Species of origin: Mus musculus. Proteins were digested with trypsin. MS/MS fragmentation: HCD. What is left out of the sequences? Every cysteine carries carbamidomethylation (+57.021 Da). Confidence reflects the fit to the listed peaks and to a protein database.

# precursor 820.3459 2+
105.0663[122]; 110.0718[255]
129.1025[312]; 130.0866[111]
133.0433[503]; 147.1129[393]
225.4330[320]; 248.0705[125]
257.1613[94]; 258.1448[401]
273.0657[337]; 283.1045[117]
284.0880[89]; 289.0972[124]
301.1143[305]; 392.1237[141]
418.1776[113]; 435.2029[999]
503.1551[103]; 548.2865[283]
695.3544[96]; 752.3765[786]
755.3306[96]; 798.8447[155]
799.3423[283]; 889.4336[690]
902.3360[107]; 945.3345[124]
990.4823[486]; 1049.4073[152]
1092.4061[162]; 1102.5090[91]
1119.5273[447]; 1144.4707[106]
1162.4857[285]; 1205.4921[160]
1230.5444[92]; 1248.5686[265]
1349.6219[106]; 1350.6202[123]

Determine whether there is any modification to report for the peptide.
Yes. Mods: carbamylation on the N-terminus.

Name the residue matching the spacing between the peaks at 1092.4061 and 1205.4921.
The gap comes to 113.0860. The residue that fits is leucine or isoleucine (L/I), residue mass 113.0841.

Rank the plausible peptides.
[Carbamyl]-SCTEETHGFICQK - 90%

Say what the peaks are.
y1 (147.1129); y3 (435.2029); y4 (548.2865); y5 (695.3544); y6 (752.3765); y7 (889.4336); y8 (990.4823); y9 (1119.5273); y10 (1248.5686); y11 (1349.6219); y12^2+ (755.3306); b3 (392.1237); b8 (945.3345); b9 (1092.4061); b10 (1205.4921); y1-18 (129.1025); y1-17 (130.0866); y2-18 (257.1613); y2-17 (258.1448); y3-17 (418.1776); y9-17 (1102.5090); b2-18 (273.0657); b4-18 (503.1551); int CQ (289.0972); imm(H) (110.0718); imm(C(cam)) (133.0433); y11 13C (1350.6202)